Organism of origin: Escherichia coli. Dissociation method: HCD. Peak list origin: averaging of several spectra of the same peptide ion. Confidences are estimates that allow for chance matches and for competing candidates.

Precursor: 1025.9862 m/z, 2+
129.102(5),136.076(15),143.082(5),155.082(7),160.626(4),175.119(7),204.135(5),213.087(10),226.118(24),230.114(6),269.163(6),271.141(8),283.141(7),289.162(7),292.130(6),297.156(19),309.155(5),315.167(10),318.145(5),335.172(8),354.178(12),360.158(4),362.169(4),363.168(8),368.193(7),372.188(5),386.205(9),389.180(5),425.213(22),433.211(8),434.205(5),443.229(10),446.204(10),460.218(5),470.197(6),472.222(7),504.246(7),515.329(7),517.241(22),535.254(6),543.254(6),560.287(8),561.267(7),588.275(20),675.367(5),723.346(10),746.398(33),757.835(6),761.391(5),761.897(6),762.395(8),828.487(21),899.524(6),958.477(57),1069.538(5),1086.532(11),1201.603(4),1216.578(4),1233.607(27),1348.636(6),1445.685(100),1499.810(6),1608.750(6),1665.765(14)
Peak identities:
| m/z | ion |
|---|---|
| 175.119 | y1 +R |
| 289.162 | y2 +N |
| 515.329 | y4 +LI |
| 675.367 | y5 +C[Carbamidomethyl] |
| 746.398 | y6 +A |
| 958.477 | y8 +PD |
| 1086.532 | y9 +Q |
| 1233.607 | y10 +F |
| 1348.636 | y11 +D |
| 1445.685 | y12 +P |
| 723.346 | y12(2+) |
| 1608.750 | y13 +Y |
| 1665.765 | y14 +G |
| 143.082 | b2 +AA |
| 315.167 | b4 +TA |
| 386.205 | b5 +A |
| 443.229 | b6 +G |
| 535.254 | y9-NH3(2+) |
| 1216.578 | y10-NH3 |
| 226.118 | b3-H2O |
| 297.156 | b4-H2O |
| 368.193 | b5-H2O |
| 425.213 | b6-H2O |
| 588.275 | b7-H2O |
| 213.087 | internal PD |
| 292.130 | internal AGY |
| 318.145 | internal GYP |
| 360.158 | internal PDF |
| 363.168 | internal AAGY |
| 389.180 | internal AGYP |
| 136.076 | imm. Y |
Proposed peptide: AATAAGYPDFQPDAC[Carbamidomethyl]LINR 0.99
Formula: C89H135N25O29S; Bond coverage: 14 of 18; Protein match: Alpha-ketoglutarate-dependent dioxygenase AlkB (alkB, P05050); Location: 103-121; Organism: Escherichia coli